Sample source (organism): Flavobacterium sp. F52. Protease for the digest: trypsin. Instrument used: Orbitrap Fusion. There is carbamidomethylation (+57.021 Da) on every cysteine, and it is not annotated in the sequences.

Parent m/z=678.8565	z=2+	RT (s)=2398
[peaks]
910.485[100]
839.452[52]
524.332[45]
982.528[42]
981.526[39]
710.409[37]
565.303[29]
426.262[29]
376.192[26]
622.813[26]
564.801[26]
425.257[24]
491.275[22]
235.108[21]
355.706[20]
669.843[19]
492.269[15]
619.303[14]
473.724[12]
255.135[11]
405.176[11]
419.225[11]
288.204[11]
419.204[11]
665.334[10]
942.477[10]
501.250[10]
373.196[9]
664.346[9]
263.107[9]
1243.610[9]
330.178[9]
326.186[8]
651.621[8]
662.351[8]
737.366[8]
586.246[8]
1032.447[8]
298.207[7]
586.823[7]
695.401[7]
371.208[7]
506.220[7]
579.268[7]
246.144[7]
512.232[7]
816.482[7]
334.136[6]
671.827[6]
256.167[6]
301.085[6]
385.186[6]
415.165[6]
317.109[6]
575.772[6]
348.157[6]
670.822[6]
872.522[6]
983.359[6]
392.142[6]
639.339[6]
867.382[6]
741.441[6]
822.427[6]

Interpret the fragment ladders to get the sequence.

Precursor: m/z 678.8565; charge: 2+; neutral mass: 1355.698 Da.

y series read C-terminus first; origin at water plus a proton (19.018):
y2 288.204: +269.186 = maybe L/I + R; order not shown
y3 425.257: +137.053 = H
y4 524.332: +99.075 = V
y5 710.409: +186.077 = W
y6 839.452: +129.043 = E
y7 910.485: +71.033 = A
y8 981.526: +71.041 = A
y10 1243.610: +262.084 = maybe D + F, or M + M; order not shown
Difference between MH+ and the last y ion: 113.10 = L/I

That gives L<262.084>AAEWVH<269.186>; these steps do not settle the rest. Read L as L or I.

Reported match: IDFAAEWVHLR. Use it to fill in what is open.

- DF: calculated 262.095, observed 262.084
- LR: calculated 269.185, observed 269.186
Whole peptide: calculated 1355.699 Da, measured 1355.698.

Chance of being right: 0.99
What each peak is:
- 288.20: y2
- 425.26: y3
- 524.33: y4
- 710.41: y5
- 355.71: y5^2+
- 839.45: y6
- 910.49: y7
- 981.53: y8
- 491.28: y8^2+
- 564.80: y9^2+
- 1243.61: y10
- 376.19: b3
- 822.43: y6-17
- 669.84: precursor-18^2+
- 405.18: DFAA internal
- 565.30: y9^2+ iso1
- 982.53: y8 iso1